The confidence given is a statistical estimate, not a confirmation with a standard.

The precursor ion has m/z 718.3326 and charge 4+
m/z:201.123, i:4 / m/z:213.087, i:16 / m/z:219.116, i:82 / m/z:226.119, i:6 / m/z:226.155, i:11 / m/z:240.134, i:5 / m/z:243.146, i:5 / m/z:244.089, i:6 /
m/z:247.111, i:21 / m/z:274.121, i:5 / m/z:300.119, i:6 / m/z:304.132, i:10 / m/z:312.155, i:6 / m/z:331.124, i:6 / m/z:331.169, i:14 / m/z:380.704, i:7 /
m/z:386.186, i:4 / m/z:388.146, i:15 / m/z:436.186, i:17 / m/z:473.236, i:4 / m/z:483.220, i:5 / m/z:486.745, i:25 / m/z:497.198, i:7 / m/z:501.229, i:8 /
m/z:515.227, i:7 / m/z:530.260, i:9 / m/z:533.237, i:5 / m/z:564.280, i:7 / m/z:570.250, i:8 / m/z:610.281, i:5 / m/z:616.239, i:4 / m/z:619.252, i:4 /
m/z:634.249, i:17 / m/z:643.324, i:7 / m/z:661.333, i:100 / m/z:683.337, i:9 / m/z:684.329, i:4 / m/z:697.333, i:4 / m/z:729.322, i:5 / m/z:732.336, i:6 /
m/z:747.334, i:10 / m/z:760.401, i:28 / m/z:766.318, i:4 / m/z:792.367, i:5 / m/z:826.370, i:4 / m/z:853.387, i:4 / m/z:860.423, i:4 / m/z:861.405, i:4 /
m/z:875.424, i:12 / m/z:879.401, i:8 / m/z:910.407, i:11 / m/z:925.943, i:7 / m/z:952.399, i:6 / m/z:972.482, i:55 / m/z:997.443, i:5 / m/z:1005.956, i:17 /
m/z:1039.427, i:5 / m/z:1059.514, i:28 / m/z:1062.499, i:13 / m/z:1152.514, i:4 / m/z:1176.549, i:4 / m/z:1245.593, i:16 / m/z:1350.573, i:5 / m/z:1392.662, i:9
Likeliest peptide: M[Oxidation]VGSQDILC[Carbamidomethyl]SENKFWSPDVPKC[Carbamidomethyl]EK
Reliability: very strong
Mods: oxidation on M1, carbamidomethylation on C9 and carbamidomethylation on C22
Molecular formula: C123H192N32O41S3
Theoretical neutral mass: 2869.3085 Da
Mass error: -2.5 ppm
Backbone bonds with an ion: 17 of 23
Residues the ladder does not order: M1-V2, S4-Q5, S10-N12, C22-K24
Peaks accounted for:
213.09 int PD
219.12 a2
226.16 int PK
240.13 b3-CH4SO
243.15 int NK
247.11 b2
274.12 int LC[Carbamidomethyl]
300.12 int SPD
304.13 b3
312.16 int PDV
331.12 int SQD
331.17 y5²⁺
380.70 y6²⁺
386.19 int PKC[Carbamidomethyl]
388.15 int GSQD
436.19 y3
486.75 y8²⁺
515.23 int PKC[Carbamidomethyl]E
530.26 y9²⁺
564.28 y4
570.25 b6-CH4SO
616.24 b6-H2O
634.25 b6
643.32 y5-H2O
661.33 y5
683.34 b7-CH4SO
697.33 int PDVPKC[Carbamidomethyl]
729.32 b7-H2O
747.33 b7
760.40 y6
860.42 b8
875.42 y7
925.94 y15²⁺
972.48 y8
997.44 y16-NH3²⁺
1005.96 y16²⁺
1059.51 y9
1062.50 y17²⁺
1176.55 y19²⁺
1245.59 y10
1350.57 b12
1392.66 y11

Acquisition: The protein sample was treated with trypsin for digestion.